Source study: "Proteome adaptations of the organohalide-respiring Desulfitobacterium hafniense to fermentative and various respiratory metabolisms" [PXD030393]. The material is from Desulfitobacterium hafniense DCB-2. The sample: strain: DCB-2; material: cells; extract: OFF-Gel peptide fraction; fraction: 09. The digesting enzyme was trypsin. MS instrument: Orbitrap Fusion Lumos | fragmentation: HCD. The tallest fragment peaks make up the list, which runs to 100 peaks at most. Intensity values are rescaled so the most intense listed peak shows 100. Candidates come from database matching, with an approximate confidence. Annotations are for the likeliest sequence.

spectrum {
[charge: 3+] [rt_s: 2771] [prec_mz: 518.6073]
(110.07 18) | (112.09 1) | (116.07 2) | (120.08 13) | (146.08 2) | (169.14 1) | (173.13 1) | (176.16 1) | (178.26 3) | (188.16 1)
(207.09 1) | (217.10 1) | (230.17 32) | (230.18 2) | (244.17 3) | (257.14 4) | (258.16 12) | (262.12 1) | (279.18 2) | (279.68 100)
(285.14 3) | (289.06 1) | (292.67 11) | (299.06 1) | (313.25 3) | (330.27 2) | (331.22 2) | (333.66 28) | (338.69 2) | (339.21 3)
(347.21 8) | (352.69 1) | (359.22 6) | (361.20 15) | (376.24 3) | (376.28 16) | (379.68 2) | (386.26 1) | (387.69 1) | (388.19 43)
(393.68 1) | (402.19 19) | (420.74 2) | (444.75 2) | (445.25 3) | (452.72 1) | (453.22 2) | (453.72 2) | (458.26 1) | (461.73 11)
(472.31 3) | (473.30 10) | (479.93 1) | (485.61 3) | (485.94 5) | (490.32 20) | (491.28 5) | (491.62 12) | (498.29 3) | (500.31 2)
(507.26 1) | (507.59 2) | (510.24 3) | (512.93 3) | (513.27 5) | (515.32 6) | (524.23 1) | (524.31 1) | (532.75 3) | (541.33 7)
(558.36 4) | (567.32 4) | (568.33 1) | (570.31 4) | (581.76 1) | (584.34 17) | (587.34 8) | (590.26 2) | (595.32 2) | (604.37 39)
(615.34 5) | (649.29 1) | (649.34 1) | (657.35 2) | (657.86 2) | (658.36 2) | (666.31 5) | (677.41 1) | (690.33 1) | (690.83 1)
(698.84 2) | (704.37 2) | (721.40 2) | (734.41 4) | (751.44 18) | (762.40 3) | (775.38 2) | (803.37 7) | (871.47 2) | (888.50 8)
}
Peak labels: 376.28 y1 +K(tmt), 490.32 y2 +N, 604.37 y3 +N, 751.44 y4 +F, 888.50 y5 +H, 444.75 y5^2+, 359.22 b1 +(tmt)-E, 515.32 b2 +R, 258.16 b2^2+, 666.31 b3 +C(triox), 333.66 b3^2+, 803.37 b4 +H, 402.19 b4^2+, 532.75 b6^2+ +FN, 472.31 y2-H2O, 473.30 y2-NH3, 587.34 y3-NH3, 734.41 y4-NH3, 871.47 y5-NH3, 498.29 b2-NH3, 649.29 b3-NH3, 393.68 b4-NH3^2+, 524.23 b6-NH3^2+, 331.22 a1, 775.38 a4, 512.93 precursor-NH3^3+, 110.07 H immonium, 112.09 R-NH3 immonium, 120.08 F immonium, 230.17 intact tag, 513.27 precursor-NH3^3+ 13C
Likeliest peptide: (tmt)-ERC(triox)HFNNK(tmt) (confidence 0.90)
Mods: a TMT 6/10/11-plex tag on the N-terminus, trioxidation on C3 and a TMT 6/10/11-plex tag on K8 | Elemental formula: C59[13C]8H106N18[15N]2O20S | Share of listed intensity explained: 46% | Bonds covered: 7 of 7 | Protein match: Global transcriptional regulator CodY (codY, B8FRG7) | Taxon: Desulfitobacterium hafniense | Observed mass: 1552.800 Da